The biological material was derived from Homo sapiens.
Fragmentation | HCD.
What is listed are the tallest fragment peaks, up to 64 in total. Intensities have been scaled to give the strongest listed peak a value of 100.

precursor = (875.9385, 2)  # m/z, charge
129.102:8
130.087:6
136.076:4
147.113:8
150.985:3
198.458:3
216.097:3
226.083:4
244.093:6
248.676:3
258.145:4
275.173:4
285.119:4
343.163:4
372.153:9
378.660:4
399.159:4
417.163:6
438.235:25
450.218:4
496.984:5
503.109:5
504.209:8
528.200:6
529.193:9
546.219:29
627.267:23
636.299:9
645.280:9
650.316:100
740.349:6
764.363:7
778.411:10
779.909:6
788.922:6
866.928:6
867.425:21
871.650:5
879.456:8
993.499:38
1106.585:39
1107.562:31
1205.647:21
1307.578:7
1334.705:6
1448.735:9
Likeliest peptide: SSQNEVLNTKPDYQK [firm]
Error: +5.2 ppm
Matched intensity: 82%
Bond coverage: 11 of 14
From protein: Kinetochore-associated protein DSN1 homolog (DSN1, Q9H410)
Residues whose order the peaks leave open: S1-Q3, P11-D12
Marked peaks: [(129.102, "y1-H2O"), (130.087, "y1-NH3"), (136.076, "imm. Y"), (147.113, "y1"), (216.097, "internal-SQ"), (226.083, "internal-NE-H2O"), (244.093, "internal-NE"), (258.145, "y2-NH3"), (275.173, "y2"), (285.119, "b3-H2O"), (343.163, "internal-NEV"), (372.153, "internal-QNE"), (399.159, "b4-H2O"), (438.235, "y3"), (504.209, "internal-PDYQ"), (528.200, "b5-H2O"), (529.193, "b5-NH3"), (546.219, "b5"), (627.267, "b6-H2O"), (645.280, "b6"), (650.316, "y5"), (740.349, "b7-H2O"), (778.411, "y6"), (779.909, "y13-H2O 2+"), (866.928, "precursor-H2O 2+"), (867.425, "precursor-NH3 2+"), (879.456, "y7"), (993.499, "y8"), (1106.585, "y9"), (1205.647, "y10"), (1334.705, "y11"), (1448.735, "y12")]